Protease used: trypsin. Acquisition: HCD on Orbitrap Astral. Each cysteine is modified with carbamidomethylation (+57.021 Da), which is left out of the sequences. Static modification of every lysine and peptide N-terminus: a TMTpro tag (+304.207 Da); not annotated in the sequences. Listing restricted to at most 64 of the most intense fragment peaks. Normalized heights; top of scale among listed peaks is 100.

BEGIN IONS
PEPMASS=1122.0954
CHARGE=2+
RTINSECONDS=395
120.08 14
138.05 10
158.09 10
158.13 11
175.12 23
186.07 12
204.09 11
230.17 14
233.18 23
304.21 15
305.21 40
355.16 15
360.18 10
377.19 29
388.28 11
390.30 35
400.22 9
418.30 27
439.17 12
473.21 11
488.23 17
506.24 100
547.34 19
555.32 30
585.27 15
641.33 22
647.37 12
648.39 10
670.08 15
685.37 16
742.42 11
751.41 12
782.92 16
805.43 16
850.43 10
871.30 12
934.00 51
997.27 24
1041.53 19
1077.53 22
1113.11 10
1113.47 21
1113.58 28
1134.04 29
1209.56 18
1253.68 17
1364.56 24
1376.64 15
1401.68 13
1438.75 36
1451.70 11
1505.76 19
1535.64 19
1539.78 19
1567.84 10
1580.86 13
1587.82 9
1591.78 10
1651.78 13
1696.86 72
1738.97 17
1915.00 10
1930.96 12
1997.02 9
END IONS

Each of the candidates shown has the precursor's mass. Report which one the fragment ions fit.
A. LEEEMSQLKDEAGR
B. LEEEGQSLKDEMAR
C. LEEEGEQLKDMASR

Option B.

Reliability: 99%
Interpreted peaks:
y1	175.12
y3	377.19
y4	506.24
y8	1253.68
y10	1438.75
y12	1696.86
b1	418.30
b2	547.34
b4	805.43
b7	1077.53
b11^2+	934.00
y1-NH3	158.09
y3-NH3	360.18
y4-H2O	488.23
a1	390.30
a3	648.39
parent-H2O^2+	1113.11
parent-NH3^2+	1113.58
cleaved tag	305.21